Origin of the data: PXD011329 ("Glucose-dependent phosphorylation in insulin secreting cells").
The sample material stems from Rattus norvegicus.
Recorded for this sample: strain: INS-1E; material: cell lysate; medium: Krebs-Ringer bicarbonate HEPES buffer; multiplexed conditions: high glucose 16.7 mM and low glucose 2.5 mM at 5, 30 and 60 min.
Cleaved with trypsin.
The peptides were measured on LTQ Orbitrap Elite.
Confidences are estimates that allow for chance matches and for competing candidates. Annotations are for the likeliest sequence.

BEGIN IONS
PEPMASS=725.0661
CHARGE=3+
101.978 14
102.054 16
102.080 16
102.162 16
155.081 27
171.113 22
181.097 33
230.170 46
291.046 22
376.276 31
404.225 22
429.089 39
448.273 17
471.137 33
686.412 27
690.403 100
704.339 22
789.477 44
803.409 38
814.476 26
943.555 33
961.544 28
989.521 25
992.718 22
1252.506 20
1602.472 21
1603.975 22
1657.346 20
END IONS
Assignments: b4 690.403, b5 789.477, y8 803.409, b7 943.555, y10 989.521, y7 704.339, y4 404.225, b2 448.273, immonium E 102.054
Top candidate: [+229.1629]-FALEVPGLQSVVANDASAR
How sure: good, 90%
Runners-up: -
PTMs: a TMT 6/10/11-plex tag on the N-terminus
Monoisotopic mass: 2172.1742 Da
Share of listed intensity explained: 40%
Bond coverage: 8 of 18
Organism: Rattus norvegicus
Neutral mass: 2172.176 Da
Order not fixed by the main ion series: F1-A2, L3-E4, P6-G7, L8-Q9, S10-V11, A13-D15, A16-R19